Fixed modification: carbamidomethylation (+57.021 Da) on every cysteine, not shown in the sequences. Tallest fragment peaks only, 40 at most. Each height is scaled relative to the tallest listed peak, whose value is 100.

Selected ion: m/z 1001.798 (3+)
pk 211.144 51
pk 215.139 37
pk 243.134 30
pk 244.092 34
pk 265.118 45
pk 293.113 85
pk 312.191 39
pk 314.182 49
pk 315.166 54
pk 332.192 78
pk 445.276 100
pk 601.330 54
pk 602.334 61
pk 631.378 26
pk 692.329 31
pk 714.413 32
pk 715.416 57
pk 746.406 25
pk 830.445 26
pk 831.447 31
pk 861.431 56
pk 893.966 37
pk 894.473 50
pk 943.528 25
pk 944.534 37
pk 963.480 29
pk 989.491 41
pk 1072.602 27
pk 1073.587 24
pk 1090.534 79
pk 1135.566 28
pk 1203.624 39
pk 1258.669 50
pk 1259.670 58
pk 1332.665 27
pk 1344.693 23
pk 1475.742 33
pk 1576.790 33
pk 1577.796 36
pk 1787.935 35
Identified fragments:
mz,ion
445.276,y4
293.113,b2
1090.534,y10
332.192,y3
861.431,y8
315.166,y3-NH3
314.182,y3-H2O
265.118,a2
989.491,y9
1203.624,y11
1332.665,y12
631.378,y6
746.406,y7
First choice: YELENEFLTMTDNAELTQDDSVIQGK (0.90)
Modified residues: none
Theoretical neutral mass: 3002.3703 Da
Intensity explained: 41%
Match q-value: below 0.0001
From protein: Lipopolysaccharide export system protein LptA (lptA, B6EMA4)
Residues: 107-132
Order not shown by the fragments: Y1-E2, L3-A14, S21-V22, Q24-K26

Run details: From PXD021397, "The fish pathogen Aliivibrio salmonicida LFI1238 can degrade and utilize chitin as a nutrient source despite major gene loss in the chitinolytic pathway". This sample is of Aliivibrio salmonicida LFI1238 origin. Experimental condition: strain: LFI1238; medium: minimal medium with 1% beta-chitin as sole carbon source; time: mid-exponential phase. Proteins were proteolysed with trypsin. Instrument: Q Exactive; fragmentation: HCD.